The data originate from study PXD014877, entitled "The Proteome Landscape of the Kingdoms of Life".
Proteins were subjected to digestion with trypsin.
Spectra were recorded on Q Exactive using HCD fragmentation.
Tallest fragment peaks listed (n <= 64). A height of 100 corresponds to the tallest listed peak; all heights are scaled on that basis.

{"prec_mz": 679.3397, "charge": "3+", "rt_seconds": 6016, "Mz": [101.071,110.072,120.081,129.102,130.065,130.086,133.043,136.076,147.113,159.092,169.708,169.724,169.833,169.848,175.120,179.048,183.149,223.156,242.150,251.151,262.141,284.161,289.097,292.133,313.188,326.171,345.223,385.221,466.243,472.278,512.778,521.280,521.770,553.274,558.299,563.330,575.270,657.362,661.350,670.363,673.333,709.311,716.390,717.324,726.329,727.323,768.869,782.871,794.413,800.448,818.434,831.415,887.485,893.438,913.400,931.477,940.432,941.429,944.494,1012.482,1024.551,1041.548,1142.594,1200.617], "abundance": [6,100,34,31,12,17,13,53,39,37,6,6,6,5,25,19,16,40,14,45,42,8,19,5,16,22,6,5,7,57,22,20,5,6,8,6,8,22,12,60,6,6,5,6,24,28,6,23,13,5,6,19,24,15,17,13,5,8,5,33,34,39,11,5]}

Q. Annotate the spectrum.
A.
| m/z | ion |
|---|---|
| 147.113 | y1 |
| 262.141 | y2 |
| 472.278 | y4 |
| 800.448 | y7 |
| 887.485 | y8 |
| 1024.551 | y9 |
| 512.778 | y9^2+ |
| 893.438 | y15^2+ |
| 251.151 | b2 |
| 727.323 | b6 |
| 913.400 | b7 |
| 1012.482 | b8 |
| 575.270 | b9^2+ |
| 726.329 | b12^2+ |
| 782.871 | b13^2+ |
| 129.102 | y1-H2O |
| 130.086 | y1-NH3 |
| 709.311 | b6-H2O |
| 717.324 | b12-H2O^2+ |
| 223.156 | a2 |
| 673.333 | parent-H2O^3+ |
| 326.171 | int PID |
| 110.072 | H immonium |
| 133.043 | C(cam) immonium |
| 159.092 | W immonium |

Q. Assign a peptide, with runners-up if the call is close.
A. HLC[Carbamidomethyl]TNTWVHSTNIPIDK (0.99)

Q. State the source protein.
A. Inositol 1,4,5-trisphosphate-gated calcium channel ITPR1 (ITPR1, Q14643, Homo sapiens), residues 392 to 408; number of other genes with the same peptide: 11.

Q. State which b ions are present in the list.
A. b2, b6, b7, b8, b9, b12 and b13.

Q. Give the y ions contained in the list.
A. y1, y2, y4, y7, y8, y9 and y15.

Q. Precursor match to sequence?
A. A theoretical m/z of 679.3388 puts the error at +1.3 ppm.